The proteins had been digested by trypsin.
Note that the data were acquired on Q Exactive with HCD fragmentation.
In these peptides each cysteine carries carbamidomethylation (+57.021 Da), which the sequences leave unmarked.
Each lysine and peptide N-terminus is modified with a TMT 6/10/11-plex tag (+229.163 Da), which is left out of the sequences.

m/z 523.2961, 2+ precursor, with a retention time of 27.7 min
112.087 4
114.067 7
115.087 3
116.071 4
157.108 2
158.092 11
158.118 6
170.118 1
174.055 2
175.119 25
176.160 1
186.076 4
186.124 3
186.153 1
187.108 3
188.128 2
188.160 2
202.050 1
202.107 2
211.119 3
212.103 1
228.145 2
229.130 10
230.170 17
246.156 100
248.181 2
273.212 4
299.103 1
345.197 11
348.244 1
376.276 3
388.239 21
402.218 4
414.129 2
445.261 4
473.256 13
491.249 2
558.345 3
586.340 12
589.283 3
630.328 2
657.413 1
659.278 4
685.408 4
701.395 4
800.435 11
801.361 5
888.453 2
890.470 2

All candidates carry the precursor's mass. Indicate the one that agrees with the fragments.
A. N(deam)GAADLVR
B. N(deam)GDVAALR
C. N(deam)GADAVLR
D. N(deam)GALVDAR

It's D: N(deam)GALVDAR. The number of matched b and y ions is 5 for A, 4 for B, 5 for C and 9 for D.

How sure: 0.99
Ion assignments:
mz,ion
175.12,y1
246.16,y2
701.40,y7
345.20,b1
402.22,b2
473.26,b3
586.34,b4
685.41,b5
800.44,b6
157.11,y1-H2O
158.09,y1-NH3
228.15,y2-H2O
229.13,y2-NH3
445.26,a3
558.35,a4
657.41,a5
112.09,immonium R-NH3
230.17,cleaved tag